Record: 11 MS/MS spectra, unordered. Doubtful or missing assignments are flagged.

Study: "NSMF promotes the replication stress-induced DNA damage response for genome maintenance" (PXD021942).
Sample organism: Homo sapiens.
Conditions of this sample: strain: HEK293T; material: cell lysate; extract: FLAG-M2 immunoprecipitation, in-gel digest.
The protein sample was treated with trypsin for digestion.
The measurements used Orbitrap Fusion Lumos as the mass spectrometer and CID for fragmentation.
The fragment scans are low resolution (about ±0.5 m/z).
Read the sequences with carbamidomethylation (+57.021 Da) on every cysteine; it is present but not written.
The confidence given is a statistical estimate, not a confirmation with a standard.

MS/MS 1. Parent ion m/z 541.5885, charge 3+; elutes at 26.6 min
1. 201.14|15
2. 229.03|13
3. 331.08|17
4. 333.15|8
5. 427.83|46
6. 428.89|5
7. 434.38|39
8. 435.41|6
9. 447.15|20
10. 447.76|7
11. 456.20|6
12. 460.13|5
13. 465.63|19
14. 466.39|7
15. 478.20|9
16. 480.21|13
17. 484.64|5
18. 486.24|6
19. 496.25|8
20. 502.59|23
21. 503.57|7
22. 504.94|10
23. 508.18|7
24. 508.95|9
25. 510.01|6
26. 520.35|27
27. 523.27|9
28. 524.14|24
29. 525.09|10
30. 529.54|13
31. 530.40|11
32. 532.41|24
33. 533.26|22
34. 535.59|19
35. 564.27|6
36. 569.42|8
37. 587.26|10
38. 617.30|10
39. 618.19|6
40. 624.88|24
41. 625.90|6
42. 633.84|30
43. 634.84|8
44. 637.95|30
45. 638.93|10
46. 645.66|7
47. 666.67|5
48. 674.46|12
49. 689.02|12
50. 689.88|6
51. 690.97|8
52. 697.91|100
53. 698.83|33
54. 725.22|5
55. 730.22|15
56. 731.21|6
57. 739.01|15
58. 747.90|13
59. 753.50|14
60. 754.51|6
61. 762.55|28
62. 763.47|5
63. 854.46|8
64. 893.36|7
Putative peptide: VEKEEDM(+31.99)IHFWK (0.90)
Theoretical neutral mass: 1621.7446 Da
Precursor error: -0.6 ppm
Intensity explained: 37%
Cleavages seen: 9 of 11
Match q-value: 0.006
Observed mass: 1621.744 Da
Fragment matches:
697.91  y(10)^2
633.84  y(9)^2
762.55  y(11)^2
447.15  y(6)^2 or b(7)^2
535.59  precursor-H2O^3
465.63  y(10)^3
730.22  b(6) or y(5)
739.01  b(11)^2
201.14  a(2)
229.03  b(2)
480.21  y(3)
587.26  a(5)
617.30  y(4)
504.94  y(7)^2
569.42  y(8)^2
333.15  y(2)
645.66  b(10)^2
486.24  b(4)

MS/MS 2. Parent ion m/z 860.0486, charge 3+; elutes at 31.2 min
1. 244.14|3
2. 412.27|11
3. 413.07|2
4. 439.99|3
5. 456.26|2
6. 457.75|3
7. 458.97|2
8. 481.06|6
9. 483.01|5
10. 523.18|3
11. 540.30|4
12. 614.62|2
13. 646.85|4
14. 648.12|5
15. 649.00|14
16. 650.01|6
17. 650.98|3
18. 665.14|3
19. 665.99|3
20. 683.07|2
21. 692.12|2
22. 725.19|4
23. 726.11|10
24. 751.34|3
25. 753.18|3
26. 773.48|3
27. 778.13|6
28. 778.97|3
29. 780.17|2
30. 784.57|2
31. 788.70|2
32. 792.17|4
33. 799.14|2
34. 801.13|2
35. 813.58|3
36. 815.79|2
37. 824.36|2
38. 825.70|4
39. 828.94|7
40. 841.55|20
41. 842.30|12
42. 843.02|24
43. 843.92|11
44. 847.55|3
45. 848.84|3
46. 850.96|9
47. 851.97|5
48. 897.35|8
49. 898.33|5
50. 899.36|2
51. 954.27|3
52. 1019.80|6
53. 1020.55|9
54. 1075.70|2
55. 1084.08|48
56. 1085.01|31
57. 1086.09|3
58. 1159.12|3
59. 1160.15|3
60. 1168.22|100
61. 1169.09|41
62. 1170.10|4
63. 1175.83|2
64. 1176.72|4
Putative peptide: NGADHLLADAYSGHDGSPEMQPAPQ (0.90)
Theoretical neutral mass: 2577.1190 Da
Precursor error: +1.9 ppm
Intensity explained: 38%
Cleavages seen: 4 of 24
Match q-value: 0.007
Observed mass: 2577.124 Da
Fragment matches:
1168.22  b(23)^2
1084.08  b(21)^2
841.55  b(17)^2
412.27  y(4)
897.35  y(8)
898.33  y(8) 13C
540.30  y(5)
244.14  y(2)

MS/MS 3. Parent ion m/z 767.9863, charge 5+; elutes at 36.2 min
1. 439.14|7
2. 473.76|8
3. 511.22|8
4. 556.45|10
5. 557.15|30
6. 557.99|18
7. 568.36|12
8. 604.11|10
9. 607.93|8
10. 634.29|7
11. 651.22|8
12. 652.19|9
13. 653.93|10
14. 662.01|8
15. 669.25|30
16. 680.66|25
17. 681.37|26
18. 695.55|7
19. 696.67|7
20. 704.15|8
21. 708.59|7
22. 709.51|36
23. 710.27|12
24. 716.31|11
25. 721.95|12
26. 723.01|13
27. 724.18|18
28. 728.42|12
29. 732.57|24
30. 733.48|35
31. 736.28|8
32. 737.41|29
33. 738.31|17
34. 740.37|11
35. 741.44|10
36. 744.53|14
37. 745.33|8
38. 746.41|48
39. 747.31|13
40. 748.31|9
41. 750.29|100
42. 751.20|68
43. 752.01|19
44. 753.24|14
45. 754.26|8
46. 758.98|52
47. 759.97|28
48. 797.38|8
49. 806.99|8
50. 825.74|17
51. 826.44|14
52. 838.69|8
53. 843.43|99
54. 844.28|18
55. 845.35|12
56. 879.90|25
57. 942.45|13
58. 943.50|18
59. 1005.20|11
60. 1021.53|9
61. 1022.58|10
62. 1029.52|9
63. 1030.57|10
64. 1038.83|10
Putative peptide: not identified
Observed mass: 3834.895 Da

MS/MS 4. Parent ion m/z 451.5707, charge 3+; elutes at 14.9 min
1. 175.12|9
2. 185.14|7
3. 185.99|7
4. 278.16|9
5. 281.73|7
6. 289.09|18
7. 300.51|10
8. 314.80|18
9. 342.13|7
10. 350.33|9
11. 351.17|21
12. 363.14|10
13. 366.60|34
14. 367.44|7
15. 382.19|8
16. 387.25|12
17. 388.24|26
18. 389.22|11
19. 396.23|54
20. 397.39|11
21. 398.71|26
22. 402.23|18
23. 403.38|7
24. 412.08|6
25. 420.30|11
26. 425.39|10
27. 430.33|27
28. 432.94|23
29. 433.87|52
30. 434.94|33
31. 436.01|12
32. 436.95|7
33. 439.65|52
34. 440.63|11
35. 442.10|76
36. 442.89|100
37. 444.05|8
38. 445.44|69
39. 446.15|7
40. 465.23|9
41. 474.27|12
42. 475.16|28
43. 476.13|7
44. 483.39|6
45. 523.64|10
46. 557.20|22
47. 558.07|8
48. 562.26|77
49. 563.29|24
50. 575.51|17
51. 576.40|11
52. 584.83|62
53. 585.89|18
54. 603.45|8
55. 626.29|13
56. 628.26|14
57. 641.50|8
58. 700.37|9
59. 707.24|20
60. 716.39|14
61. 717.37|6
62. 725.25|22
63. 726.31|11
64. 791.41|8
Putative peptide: ALRSEAM(+31.99)SSVAAK (0.90)
Theoretical neutral mass: 1351.6766 Da
Precursor error: +10.1 ppm
Intensity explained: 46%
Cleavages seen: 8 of 12
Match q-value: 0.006
Observed mass: 1351.690 Da
Fragment matches:
562.26  y(6)
445.44  precursor-H2O^3
584.83  y(11)^2
396.23  b(7)^2
439.65  b(8)^2
475.16  y(5)
388.24  y(4)
398.71  y(8)^2
563.29  y(6) 13C
725.25  y(7)
557.20  b(5)
314.80  b(6)^2
289.09  y(3)
628.26  b(6)
387.25  b(7)-H2O^2
474.27  b(9)-H2O^2
726.31  y(7) 13C
363.14  y(7)^2
558.07  b(5) 13C
641.50  y(12)^2
476.13  y(5) 13C
281.73  y(6)^2
185.14  b(2)
483.39  b(9)^2

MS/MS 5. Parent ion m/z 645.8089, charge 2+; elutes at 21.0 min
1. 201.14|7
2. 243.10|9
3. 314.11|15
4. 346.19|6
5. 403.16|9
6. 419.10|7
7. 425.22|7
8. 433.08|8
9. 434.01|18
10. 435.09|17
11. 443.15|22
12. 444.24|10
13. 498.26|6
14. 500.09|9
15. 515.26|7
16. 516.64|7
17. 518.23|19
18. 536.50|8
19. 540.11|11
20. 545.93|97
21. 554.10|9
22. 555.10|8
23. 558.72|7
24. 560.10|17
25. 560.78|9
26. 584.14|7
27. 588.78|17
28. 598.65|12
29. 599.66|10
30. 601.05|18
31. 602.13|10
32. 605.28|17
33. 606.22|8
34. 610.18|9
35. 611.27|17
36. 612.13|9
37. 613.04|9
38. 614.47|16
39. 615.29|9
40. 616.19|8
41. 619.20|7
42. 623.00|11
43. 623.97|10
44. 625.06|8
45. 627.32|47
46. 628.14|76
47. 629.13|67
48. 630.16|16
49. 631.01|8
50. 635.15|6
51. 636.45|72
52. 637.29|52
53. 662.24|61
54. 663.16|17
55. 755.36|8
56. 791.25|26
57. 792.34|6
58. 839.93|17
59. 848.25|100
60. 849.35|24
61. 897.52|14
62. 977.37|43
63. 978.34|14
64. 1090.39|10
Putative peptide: GAGQEQGM(+31.99)PAGKK (0.40)
Observed mass: 1289.603 Da
Fragment matches:
848.25  y(8)
628.14  b(7)
636.45  precursor-H2O^2
977.37  y(9)
791.25  b(8)
849.35  y(8) 13C
443.15  b(5)
314.11  b(4) or y(3)-H2O
978.34  y(9) 13C
500.09  y(5)
554.10  b(6)-NH3
403.16  y(4)
610.18  b(7)-H2O
792.34  b(8) 13C

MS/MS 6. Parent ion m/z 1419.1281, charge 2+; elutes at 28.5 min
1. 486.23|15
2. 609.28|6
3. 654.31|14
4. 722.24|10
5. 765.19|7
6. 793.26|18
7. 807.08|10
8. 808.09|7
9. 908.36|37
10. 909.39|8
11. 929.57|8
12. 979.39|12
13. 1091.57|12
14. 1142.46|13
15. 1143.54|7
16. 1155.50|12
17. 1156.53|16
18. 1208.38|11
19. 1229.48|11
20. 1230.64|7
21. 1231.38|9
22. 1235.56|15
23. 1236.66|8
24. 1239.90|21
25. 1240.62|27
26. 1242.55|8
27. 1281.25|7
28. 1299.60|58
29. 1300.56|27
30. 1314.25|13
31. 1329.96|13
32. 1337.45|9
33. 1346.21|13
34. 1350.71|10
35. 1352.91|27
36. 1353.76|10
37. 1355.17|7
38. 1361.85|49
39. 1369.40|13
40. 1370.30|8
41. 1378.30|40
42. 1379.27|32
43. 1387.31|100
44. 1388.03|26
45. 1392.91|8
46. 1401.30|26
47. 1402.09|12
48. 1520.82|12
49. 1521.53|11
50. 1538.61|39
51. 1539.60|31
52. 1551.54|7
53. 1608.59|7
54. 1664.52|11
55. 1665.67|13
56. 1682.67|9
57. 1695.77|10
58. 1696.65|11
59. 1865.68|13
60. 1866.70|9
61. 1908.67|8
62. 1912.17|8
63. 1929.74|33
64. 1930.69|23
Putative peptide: N(+0.98)GADHLLADAYSGHDGSPEM(+15.99)QPAPQNK (0.90)
Theoretical neutral mass: 2836.2359 Da
Precursor error: +2.0 ppm
Intensity explained: 49%
Cleavages seen: 16 of 26
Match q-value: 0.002
Observed mass: 2836.242 Da
Fragment matches:
1299.60  y(12)
1361.85  y(26)^2
1538.61  b(15)
908.36  b(9)
1929.74  y(18)
1539.60  b(15) 13C
1300.56  y(12) 13C
1930.69  y(18) 13C
793.26  b(8)
486.23  y(4)
654.31  y(6)
1665.67  b(17)-NH3
1346.21  b(26)^2
1142.46  b(11)
1155.50  y(10)
979.39  b(10)
1521.53  b(15)-NH3
1229.48  b(12)
1696.65  y(16) 13C
722.24  b(7)
1695.77  y(16)
1682.67  b(17)
909.39  b(9) 13C
1908.67  b(19)
1242.55  y(11)
929.57  y(8)
1608.59  y(15)
1551.54  y(14)
1143.54  b(11) 13C
1230.64  b(12) 13C
609.28  b(6)

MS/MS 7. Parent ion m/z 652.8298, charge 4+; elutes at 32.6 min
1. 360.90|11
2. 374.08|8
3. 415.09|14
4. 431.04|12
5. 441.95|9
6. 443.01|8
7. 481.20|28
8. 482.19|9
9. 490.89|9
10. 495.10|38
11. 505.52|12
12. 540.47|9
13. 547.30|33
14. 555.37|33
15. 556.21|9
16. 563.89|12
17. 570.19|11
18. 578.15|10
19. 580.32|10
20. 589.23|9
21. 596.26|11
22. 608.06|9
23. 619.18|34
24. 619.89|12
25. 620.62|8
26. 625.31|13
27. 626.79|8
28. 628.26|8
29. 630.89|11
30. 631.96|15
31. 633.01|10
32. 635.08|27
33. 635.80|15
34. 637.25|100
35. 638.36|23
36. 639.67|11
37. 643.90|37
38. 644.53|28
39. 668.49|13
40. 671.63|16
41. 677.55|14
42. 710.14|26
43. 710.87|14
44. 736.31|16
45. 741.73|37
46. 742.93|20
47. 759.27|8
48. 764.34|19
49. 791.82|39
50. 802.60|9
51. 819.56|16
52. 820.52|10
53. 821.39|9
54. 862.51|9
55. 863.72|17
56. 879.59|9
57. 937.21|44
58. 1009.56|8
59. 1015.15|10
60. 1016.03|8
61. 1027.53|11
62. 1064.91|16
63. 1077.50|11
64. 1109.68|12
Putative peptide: THLRDMIILPEM(+31.99)VGSM(+15.99)VGVYNGK (0.85)
Theoretical neutral mass: 2607.2859 Da
Precursor error: +1.6 ppm
Intensity explained: 45%
Cleavages seen: 8 of 22
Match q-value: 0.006
Observed mass: 2607.290 Da
Fragment matches:
637.25  y(6)
937.21  b(16)^2
791.82  b(13)^2
495.10  b(12)^3
741.73  b(12)^2
619.18  y(6)-H2O
547.30  b(9)^2 or b(14)^3
481.20  y(4)
710.14  y(13)^2 or b(19)^3
638.36  y(6) 13C
863.72  b(15)^2
736.31  y(7)
563.89  y(11)^2
1027.53  y(10)
580.32  y(5)
1015.15  b(18)^2
490.89  b(8)^2
482.19  y(4) 13C

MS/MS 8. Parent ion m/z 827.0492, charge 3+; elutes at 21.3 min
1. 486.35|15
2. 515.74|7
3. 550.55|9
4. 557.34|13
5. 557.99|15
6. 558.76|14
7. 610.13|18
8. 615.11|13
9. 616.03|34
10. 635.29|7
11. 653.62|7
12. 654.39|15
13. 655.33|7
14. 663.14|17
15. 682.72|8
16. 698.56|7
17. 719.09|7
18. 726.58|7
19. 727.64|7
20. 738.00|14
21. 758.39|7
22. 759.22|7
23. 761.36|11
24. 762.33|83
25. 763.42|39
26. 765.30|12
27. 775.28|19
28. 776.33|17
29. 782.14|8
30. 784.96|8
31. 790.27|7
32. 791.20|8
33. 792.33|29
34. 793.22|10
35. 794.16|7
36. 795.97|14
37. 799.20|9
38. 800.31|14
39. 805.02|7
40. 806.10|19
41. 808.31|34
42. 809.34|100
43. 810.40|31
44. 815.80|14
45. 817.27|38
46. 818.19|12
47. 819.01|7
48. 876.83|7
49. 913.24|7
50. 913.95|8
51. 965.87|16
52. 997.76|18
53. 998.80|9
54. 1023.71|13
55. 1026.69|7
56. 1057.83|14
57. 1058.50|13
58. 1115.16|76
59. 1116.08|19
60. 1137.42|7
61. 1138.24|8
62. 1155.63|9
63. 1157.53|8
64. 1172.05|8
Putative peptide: HLLADAYSGHDGSPEM(+15.99)QPAPQNK (0.90)
Theoretical neutral mass: 2478.1234 Da
Precursor error: +1.0 ppm
Intensity explained: 21%
Cleavages seen: 7 of 22
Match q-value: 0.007
Observed mass: 2478.126 Da
Fragment matches:
1115.16  y(21)^2
997.76  b(19)^2
663.14  b(13)^2
965.87  y(18)^2
486.35  y(4)
654.39  y(6)
557.34  y(5)
1058.50  y(9) or y(20)^2
765.30  y(7)-NH3
1155.63  y(10)
805.02  y(15)^2
655.33  y(6) 13C

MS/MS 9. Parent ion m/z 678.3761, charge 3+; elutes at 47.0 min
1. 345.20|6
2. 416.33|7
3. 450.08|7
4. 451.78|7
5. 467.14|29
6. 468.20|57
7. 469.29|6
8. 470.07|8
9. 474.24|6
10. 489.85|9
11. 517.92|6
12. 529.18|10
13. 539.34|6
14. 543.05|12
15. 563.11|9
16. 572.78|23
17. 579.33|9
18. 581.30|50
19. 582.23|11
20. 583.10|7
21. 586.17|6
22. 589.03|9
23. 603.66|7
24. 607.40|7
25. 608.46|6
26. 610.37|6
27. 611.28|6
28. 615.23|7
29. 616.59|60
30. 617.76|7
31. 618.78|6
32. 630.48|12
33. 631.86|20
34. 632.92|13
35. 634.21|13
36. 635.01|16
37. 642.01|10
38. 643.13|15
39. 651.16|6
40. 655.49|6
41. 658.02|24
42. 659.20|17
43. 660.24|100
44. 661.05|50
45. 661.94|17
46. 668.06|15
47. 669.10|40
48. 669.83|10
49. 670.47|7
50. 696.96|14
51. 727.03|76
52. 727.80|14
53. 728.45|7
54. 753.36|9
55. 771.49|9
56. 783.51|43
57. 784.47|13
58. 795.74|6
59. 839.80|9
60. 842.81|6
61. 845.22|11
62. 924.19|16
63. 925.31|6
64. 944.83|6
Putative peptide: GEPALLPSPEAEAIELAVVK (0.99)
Theoretical neutral mass: 2032.1092 Da
Precursor error: -1.4 ppm
Intensity explained: 33%
Cleavages seen: 8 of 19
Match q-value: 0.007
Observed mass: 2032.106 Da
Fragment matches:
727.03  y(14)^2
468.20  b(5)
581.30  b(6)
783.51  y(15)^2
631.86  b(13)^2
924.19  y(18)^2
635.01  y(12)^2
582.23  b(6) 13C
845.22  b(17)^2
529.18  y(5)
771.49  y(7)
753.36  y(7)-H2O or b(15)^2
416.33  y(4)
345.20  y(3)
469.29  b(5) 13C

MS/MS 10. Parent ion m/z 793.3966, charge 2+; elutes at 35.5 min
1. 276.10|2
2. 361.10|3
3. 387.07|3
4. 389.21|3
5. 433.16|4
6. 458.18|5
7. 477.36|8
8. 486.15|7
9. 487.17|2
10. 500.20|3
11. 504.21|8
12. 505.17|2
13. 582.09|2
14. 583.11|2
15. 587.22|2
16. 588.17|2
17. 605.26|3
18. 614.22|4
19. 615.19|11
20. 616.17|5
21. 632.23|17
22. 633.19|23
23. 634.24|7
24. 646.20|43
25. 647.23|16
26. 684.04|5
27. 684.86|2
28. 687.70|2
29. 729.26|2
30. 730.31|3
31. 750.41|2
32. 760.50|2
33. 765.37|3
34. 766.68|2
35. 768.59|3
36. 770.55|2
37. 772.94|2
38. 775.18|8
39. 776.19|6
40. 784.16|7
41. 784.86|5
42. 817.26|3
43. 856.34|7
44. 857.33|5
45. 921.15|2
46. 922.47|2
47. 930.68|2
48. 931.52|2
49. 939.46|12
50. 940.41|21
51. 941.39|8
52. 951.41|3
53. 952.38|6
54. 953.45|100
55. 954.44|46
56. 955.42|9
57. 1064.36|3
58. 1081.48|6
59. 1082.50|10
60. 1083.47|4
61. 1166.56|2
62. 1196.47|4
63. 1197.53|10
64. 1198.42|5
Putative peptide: AFGLDQ(+0.98)PPLPETSGR (0.85)
Theoretical neutral mass: 1584.7784 Da
Precursor error: +0.2 ppm
Intensity explained: 69%
Cleavages seen: 7 of 14
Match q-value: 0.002
Observed mass: 1584.779 Da
Fragment matches:
953.45  y(9)
954.44  y(9) 13C
646.20  y(6)
633.19  b(6)
940.41  b(9)
647.23  y(6) 13C
615.19  b(6)-H2O
1082.50  y(10)
1197.53  y(11)
504.21  b(5)
941.39  b(9) 13C
477.36  y(9)^2
634.24  b(6) 13C
486.15  b(5)-H2O
856.34  y(8)
1198.42  y(11) 13C
1083.47  y(10) 13C
361.10  a(4)
605.26  a(6)
389.21  b(4)
730.31  b(7)
922.47  b(9)-H2O
1166.56  b(11)
505.17  b(5) 13C
276.10  b(3)

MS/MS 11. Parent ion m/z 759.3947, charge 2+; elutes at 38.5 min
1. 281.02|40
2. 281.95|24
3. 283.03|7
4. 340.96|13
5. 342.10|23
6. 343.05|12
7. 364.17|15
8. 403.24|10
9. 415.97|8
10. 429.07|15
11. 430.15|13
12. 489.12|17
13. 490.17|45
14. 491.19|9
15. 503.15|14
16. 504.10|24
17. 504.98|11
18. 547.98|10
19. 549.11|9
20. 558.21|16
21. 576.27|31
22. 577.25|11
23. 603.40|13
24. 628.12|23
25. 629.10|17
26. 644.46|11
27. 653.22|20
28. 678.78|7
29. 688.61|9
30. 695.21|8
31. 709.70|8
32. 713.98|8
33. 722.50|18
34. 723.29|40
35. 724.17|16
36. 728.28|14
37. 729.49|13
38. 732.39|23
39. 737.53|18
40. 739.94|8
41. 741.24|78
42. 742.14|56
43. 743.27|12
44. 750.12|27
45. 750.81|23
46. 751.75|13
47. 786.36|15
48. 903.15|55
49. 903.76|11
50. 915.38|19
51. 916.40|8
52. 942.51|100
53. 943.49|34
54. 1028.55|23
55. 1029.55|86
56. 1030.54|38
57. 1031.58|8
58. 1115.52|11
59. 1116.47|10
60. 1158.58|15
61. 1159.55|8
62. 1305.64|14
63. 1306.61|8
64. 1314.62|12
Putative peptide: SSNLRN(+0.98)LEISQQK (0.30)
Observed mass: 1516.775 Da
Fragment matches:
490.17  y(4)
1028.55  b(9)
732.39  y(6)
915.38  b(8)
558.21  b(5)
786.36  b(7)
603.40  y(5)
1115.52  b(10)
403.24  y(3)
491.19  y(4) 13C
916.40  b(8) 13C